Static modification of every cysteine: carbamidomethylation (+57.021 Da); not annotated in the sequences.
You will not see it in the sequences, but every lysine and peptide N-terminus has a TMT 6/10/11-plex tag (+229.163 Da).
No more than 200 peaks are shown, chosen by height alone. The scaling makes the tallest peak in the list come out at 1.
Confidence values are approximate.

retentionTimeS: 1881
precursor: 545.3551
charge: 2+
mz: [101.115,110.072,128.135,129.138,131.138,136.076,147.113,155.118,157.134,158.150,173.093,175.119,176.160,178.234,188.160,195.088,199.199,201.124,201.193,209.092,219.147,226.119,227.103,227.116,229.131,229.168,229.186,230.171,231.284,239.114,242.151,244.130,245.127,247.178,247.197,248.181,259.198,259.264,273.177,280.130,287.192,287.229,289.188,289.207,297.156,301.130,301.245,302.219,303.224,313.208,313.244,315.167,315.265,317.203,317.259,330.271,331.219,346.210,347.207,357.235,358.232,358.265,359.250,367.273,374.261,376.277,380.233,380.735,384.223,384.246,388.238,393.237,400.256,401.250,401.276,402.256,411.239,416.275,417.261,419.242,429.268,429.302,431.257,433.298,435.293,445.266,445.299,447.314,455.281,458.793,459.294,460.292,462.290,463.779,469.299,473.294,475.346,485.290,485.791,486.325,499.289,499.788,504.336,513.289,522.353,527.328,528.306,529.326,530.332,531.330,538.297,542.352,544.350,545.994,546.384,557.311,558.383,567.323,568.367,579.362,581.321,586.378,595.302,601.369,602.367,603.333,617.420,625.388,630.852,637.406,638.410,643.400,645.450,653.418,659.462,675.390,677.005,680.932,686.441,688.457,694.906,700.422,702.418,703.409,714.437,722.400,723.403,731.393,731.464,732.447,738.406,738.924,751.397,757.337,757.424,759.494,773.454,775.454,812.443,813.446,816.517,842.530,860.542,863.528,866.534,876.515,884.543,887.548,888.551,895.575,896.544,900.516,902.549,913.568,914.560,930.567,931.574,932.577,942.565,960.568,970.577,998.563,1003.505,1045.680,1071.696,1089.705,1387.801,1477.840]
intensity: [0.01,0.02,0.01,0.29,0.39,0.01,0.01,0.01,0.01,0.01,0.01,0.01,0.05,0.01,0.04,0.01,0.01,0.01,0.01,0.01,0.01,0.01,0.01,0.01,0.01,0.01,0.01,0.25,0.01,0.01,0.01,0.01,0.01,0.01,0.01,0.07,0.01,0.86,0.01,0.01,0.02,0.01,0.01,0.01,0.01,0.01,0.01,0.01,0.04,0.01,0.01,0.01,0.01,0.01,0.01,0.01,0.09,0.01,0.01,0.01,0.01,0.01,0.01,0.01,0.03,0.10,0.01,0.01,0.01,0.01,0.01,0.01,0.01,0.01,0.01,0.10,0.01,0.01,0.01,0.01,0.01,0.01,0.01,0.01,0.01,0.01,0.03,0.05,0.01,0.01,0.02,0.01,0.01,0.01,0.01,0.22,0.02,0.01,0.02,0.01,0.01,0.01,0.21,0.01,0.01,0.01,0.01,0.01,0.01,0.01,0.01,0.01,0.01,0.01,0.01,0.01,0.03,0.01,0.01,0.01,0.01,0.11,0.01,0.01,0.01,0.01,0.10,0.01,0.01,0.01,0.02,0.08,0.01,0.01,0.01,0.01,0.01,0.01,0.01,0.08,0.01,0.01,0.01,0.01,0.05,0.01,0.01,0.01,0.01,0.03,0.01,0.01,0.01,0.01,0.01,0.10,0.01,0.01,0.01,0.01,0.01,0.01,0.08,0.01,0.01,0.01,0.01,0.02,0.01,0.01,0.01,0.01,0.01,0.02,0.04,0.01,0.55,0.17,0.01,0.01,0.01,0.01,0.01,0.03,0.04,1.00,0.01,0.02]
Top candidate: TAAIGAK
P(correct): 0.99
Theoretical neutral mass: 1088.6959 Da
Precursor mass error: -0.3 ppm
Bond coverage: 6 of 6
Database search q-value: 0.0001
Source protein: Probable endonuclease 4 (nfo, P54476)
Species: Bacillus subtilis
Neutral mass: 1088.696 Da
Annotated peaks: reporter ion = 128.135; reporter ion = 129.138; reporter ion = 131.138; whole tag = 230.171; internal AIG = 242.151; a(1) = 303.224; b(1) = 331.219; y(1)-H2O = 358.265; y(1)-NH3 = 359.250; a(2) = 374.261; y(1) = 376.277; b(2)-H2O = 384.246; b(2) = 402.256; y(2)-H2O = 429.302; a(3) = 445.299; y(2) = 447.314; b(3)-H2O = 455.281; b(3) = 473.294; y(3)-H2O = 486.325; y(3) = 504.336; a(4) = 558.383; b(4)-H2O = 568.367; b(4) = 586.378; y(4) = 617.420; b(5)-H2O = 625.388; b(5) = 643.400; a(6) = 686.441; y(5) = 688.457; b(6) = 714.437; y(6) = 759.494; parent = 1089.705

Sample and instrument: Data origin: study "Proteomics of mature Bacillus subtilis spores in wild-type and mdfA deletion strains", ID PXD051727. This sample is of Bacillus subtilis PY79 origin. Sample conditions: strain: PY79; material: mature spores; extract: high pH reversed-phase peptide fraction; fraction: 6. Proteins were proteolysed with trypsin. MS instrument: Orbitrap Fusion.